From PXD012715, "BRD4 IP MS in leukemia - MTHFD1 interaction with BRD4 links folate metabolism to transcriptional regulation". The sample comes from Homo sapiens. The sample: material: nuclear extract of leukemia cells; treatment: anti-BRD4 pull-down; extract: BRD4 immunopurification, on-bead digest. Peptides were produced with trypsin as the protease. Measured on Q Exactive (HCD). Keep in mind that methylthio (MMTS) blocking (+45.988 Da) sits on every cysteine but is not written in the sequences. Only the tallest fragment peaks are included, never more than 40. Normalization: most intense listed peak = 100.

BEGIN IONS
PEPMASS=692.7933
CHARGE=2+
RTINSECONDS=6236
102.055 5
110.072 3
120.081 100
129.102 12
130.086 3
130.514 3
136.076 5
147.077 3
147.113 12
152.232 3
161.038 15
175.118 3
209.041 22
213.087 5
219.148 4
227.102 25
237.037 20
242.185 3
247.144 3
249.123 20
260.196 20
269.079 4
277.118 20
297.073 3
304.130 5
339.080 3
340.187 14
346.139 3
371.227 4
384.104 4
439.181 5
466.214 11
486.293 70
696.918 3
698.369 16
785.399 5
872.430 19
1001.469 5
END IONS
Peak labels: 147.11: y1 +K, 260.20: y2 +L, 486.29: y4 +PE, 698.37: y6 +PD, 785.40: y7 +S, 872.43: y8 +S, 1001.47: y9 +E, 237.04: b2 +SC, 384.10: b3 +F, 129.10: y1-H2O, 130.09: y1-NH3, 242.19: y2-H2O, 371.23: y3-H2O, 209.04: a2, 213.09: internal PD, 227.10: internal PE, 249.12: internal FE-CO, 269.08: internal CF-CO, 277.12: internal FE, 297.07: internal CF, 340.19: internal PEL, 439.18: internal PDPE, 102.06: E immonium, 120.08: F immonium
Best candidate: SCFESSPDPELK (confidence 99%)
Elemental formula: C58H89N13O22S2
Explained intensity: 86%
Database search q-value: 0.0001
Observed mass: 1383.572 Da
Residues whose order the peaks leave open: S1-C2, P7-D8, P9-E10